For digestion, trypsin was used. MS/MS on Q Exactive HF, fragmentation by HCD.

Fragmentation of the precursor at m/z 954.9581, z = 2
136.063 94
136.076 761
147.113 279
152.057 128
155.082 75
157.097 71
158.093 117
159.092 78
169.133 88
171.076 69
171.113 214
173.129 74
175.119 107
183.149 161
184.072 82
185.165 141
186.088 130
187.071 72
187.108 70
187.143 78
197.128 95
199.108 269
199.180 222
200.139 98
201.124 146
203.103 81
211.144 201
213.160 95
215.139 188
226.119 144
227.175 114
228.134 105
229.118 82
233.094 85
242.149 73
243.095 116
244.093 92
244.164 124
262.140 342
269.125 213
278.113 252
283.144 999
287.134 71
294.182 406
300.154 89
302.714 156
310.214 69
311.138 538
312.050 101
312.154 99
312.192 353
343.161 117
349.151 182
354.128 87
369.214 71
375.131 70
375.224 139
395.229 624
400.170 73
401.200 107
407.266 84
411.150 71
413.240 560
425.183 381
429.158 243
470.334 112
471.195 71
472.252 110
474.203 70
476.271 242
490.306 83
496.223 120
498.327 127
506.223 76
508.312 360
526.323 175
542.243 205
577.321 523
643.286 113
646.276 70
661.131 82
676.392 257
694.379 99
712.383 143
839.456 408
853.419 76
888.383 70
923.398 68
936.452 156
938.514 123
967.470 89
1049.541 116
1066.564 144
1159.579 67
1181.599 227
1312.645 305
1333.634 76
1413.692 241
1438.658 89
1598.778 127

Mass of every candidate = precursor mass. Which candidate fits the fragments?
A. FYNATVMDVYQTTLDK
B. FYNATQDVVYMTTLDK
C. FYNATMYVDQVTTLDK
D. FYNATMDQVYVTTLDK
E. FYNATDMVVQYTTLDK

Answer: D
The matched b and y ions number 11 for A, 11 for B, 13 for C, 16 for D and 12 for E.

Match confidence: 99%
Peak assignments: {"283.144": "a2", "136.076": "imm(Y)", "311.138": "b2", "577.321": "y5", "839.456": "y7", "425.183": "b3", "262.140": "y2", "1312.645": "y11", "147.113": "y1", "676.392": "y6", "476.271": "y4", "1413.692": "y12", "1181.599": "y10", "269.125": "int. NAT-H2O", "349.151": "int. YNA", "1066.564": "y9", "375.224": "y3", "1598.778": "y14", "938.514": "y8", "496.223": "b4", "343.161": "int. DQV", "1049.541": "y9-NH3", "506.223": "int. DQVY", "287.134": "int. NAT", "474.203": "int. MDQV", "375.131": "int. MDQ"}